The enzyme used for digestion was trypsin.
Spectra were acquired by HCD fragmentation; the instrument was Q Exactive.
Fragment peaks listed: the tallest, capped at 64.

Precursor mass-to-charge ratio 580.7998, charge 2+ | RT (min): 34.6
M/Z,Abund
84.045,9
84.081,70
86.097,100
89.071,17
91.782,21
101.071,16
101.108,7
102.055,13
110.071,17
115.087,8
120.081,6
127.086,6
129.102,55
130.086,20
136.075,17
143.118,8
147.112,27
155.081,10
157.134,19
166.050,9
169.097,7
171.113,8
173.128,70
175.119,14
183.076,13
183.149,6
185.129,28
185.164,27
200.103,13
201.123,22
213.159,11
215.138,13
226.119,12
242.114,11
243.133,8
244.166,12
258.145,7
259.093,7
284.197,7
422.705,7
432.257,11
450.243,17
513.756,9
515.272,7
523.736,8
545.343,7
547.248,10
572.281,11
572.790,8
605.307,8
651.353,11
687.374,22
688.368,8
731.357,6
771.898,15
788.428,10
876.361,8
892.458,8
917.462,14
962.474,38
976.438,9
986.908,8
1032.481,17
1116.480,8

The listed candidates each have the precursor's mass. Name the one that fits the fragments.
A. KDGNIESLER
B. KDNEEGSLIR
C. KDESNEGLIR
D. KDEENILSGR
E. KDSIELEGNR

It's D: KDEENILSGR.

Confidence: very high, 99%
Ions assigned: 84.045 = Imm-E-H2O, 84.081 = Imm-K-NH3, 86.097 = Imm-L/I, 101.108 = a1, 102.055 = Imm-E, 175.119 = y1, 226.119 = b2-H2O, 432.257 = y4, 545.343 = y5, 572.281 = p-NH3^2, 788.428 = y7, 917.462 = y8, 1032.481 = y9